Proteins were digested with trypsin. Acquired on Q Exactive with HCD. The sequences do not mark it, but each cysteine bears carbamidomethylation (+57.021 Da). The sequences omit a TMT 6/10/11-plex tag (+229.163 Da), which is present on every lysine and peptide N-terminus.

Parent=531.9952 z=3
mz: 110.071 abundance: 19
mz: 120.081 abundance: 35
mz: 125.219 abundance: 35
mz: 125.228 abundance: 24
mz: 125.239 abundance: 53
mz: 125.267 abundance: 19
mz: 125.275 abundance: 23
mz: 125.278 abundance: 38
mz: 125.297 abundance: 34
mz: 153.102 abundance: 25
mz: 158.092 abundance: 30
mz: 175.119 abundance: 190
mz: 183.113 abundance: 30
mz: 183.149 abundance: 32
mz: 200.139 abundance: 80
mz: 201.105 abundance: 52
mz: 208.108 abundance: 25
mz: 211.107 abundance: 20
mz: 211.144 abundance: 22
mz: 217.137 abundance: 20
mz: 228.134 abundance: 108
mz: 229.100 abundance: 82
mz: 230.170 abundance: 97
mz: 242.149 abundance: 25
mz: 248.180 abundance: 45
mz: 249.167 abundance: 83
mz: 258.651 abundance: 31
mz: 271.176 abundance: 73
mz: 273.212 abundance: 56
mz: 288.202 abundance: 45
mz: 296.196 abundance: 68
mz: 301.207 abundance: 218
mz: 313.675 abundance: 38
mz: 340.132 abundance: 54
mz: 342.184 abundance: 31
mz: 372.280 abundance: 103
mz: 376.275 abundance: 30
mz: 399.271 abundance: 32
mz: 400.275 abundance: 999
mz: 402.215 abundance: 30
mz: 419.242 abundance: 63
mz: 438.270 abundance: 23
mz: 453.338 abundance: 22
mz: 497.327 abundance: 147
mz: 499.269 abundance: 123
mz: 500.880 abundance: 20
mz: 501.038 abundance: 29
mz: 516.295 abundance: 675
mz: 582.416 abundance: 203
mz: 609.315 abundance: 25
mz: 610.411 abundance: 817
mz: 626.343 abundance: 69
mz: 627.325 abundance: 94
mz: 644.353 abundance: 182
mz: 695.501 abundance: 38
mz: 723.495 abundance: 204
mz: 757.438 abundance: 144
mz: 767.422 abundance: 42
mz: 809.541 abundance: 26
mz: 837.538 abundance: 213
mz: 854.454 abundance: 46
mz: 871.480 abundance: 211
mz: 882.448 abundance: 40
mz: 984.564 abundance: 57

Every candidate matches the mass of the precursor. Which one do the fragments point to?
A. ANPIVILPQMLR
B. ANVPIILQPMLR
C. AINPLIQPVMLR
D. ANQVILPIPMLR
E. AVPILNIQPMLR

AVPILNIQPMLR, option E. b and y ion matches: 7 for A, 9 for B, 4 for C, 6 for D and 15 for E.

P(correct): 0.99
Peak assignments: 400.28: b2, 610.41: b4, 516.30: y4, 301.21: b1, 837.54: b6, 871.48: y7, 723.50: b5, 582.42: a4, 175.12: y1, 644.35: y5, 497.33: b3, 757.44: y6, 499.27: y4-17, 228.13: int(LN), 372.28: a2, 230.17: tag ion, 627.33: y5-17, 229.10: int(PM), 200.14: int(LN-28), 271.18: y2-17, 419.24: y3, 984.56: y8, 273.21: a1, 201.11: int(PM-28), 854.45: y7-17, 288.20: y2, 695.50: a5, 183.15: int(PI-28), 342.18: int(PML), 258.65: y4(2+), 402.22: y3-17, 158.09: y1-17, 809.54: a6, 242.15: int(IQ), 438.27: int(PILN), 211.14: int(PI)